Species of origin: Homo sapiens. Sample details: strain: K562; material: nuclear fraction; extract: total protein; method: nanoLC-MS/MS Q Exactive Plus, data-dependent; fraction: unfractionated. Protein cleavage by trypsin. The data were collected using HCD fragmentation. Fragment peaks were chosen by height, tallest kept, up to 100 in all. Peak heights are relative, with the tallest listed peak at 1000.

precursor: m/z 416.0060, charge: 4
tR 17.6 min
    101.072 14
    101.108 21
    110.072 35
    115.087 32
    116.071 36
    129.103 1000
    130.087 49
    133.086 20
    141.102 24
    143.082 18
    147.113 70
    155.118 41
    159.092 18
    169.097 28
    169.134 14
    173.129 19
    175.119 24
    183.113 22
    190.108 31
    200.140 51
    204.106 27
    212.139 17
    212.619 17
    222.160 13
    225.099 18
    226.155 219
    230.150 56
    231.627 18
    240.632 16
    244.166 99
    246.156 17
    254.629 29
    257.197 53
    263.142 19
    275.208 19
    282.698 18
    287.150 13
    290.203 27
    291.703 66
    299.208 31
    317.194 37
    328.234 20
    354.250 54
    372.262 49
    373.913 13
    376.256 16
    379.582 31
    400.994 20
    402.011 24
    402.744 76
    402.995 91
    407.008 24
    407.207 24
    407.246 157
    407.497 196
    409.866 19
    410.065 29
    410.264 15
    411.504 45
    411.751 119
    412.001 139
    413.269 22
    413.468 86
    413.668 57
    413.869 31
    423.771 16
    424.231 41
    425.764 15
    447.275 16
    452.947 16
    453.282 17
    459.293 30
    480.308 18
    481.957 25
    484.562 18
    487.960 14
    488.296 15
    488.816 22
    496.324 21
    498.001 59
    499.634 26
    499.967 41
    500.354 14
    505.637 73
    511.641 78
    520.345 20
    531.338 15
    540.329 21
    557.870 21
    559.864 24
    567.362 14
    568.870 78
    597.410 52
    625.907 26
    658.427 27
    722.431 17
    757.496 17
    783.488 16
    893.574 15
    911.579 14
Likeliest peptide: KASHTPKKWPKKPK
Conf.: near certain, 99%
Modified residues: none | Molecular formula: C78H129N23O17 | Calculated monoisotopic mass: 1659.9937 Da | Precursor mass error: +0.7 ppm | Explained intensity: 56% | Source protein: Ribosomal L1 domain-containing protein 1 (RSL1D1, O76021) | Order not shown by the fragments: S3-H4
Marked peaks:
m/z 101.108: a1
m/z 110.072: immonium H
m/z 129.103: y1-H2O
m/z 130.087: y1-NH3
m/z 147.113: y1
m/z 159.092: immonium W
m/z 183.113: b2-NH3
m/z 200.140: b2
m/z 204.106: b4-NH3 2+
m/z 212.619: b4 2+
m/z 226.155: y2-H2O
m/z 244.166: y2
m/z 254.629: b5-NH3 2+
m/z 263.142: b5 2+
m/z 299.208: y5 2+
m/z 354.250: y3-H2O
m/z 372.262: y3
m/z 379.582: y9 3+
m/z 407.207: b4-NH3
m/z 411.504: precursor-H2O 4+
m/z 411.751: precursor-NH3 4+
m/z 412.001: precursor-NH3 4+ isotope
m/z 424.231: b4
m/z 487.960: y12 3+
m/z 488.296: y12 3+ isotope
m/z 500.354: y4
m/z 505.637: b13 3+
m/z 511.641: y13 3+
m/z 520.345: y8 2+
m/z 540.329: int(PKKW)
m/z 568.870: y9 2+
m/z 597.410: y5
m/z 722.431: y12-H2O 2+
m/z 783.488: y6
m/z 911.579: y7